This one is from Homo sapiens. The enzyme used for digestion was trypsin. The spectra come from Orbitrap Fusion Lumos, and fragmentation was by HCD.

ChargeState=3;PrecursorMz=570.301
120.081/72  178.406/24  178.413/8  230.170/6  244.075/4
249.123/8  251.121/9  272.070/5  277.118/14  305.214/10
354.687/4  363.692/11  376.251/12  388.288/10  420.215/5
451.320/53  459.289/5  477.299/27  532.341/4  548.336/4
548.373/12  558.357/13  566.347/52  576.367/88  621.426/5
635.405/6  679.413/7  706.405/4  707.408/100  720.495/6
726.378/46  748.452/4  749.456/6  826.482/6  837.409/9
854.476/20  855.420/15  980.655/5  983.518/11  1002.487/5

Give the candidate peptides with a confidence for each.
[+304.2071]-ATVMFEC[+57.0215]DK[+304.2071]
Chance of being right: 0.99

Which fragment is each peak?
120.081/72 [imm. F]  178.406/24 [unknown]  178.413/8 [unknown]  230.170/6 [unknown]  244.075/4 [unknown]
249.123/8 [int(FE-CO)]  251.121/9 [unknown]  272.070/5 [unknown]  277.118/14 [int(FE)]  305.214/10 [cleaved tag]
354.687/4 [y3-H2O^2]  363.692/11 [y3^2]  376.251/12 [b1]  388.288/10 [unknown]  420.215/5 [unknown]
451.320/53 [y1]  459.289/5 [b2-H2O]  477.299/27 [b2]  532.341/4 [unknown]  548.336/4 [y2-H2O]
548.373/12 [a3]  558.357/13 [b3-H2O]  566.347/52 [y2]  576.367/88 [b3]  621.426/5 [unknown]
635.405/6 [unknown]  679.413/7 [a4]  706.405/4 [unknown]  707.408/100 [b4]  720.495/6 [unknown]
726.378/46 [y3]  748.452/4 [unknown]  749.456/6 [unknown]  826.482/6 [a5]  837.409/9 [y4-H2O]
854.476/20 [b5]  855.420/15 [y4]  980.655/5 [unknown]  983.518/11 [b6]  1002.487/5 [y5]

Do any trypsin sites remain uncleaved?
Missed cleavages: none.

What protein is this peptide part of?
Membrane cofactor protein (CD46, P15529), residues 250 to 258.

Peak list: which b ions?
b1, b2, b3, b4, b5 and b6.

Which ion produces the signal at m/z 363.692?
m/z 363.692 is y3^2: the last 3 residues (CDK), charge 2+.